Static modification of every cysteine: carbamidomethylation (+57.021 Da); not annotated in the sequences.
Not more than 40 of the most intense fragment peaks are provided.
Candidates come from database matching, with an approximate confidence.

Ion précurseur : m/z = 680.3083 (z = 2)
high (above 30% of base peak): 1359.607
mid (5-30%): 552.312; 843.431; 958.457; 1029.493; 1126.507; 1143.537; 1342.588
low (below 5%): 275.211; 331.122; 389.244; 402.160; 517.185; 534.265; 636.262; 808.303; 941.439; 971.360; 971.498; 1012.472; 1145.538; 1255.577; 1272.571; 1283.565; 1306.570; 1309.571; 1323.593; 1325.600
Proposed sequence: SENADYQYNKK
Probability correct: 0.99
Runners-up: n/a
Modified residues: none
Monoisotopic mass: 1358.6103 Da
Mass error: -6.0 ppm
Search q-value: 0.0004
Precursor neutral mass: 1358.602 Da
Residues whose order the peaks leave open: Y6-Q7, N9-K11
Explained peaks:
| m/z | ion |
|---|---|
| 1359.607 | p |
| 1143.537 | y9 |
| 958.457 | y7 |
| 843.431 | y6 |
| 1029.493 | y8 |
| 1126.507 | y9-NH3 |
| 552.312 | y4 |
| 331.122 | b3 |
| 1272.571 | y10 |
| 517.185 | b5 |
| 941.439 | y7-NH3 |
| 402.160 | b4 |
| 389.244 | y3 |
| 534.265 | int QYNK |
| 1012.472 | y8-NH3 |
| 808.303 | b7 |
| 971.360 | b8 |

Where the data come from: Cleavage enzyme: trypsin. The peptides were measured on timsTOF Pro.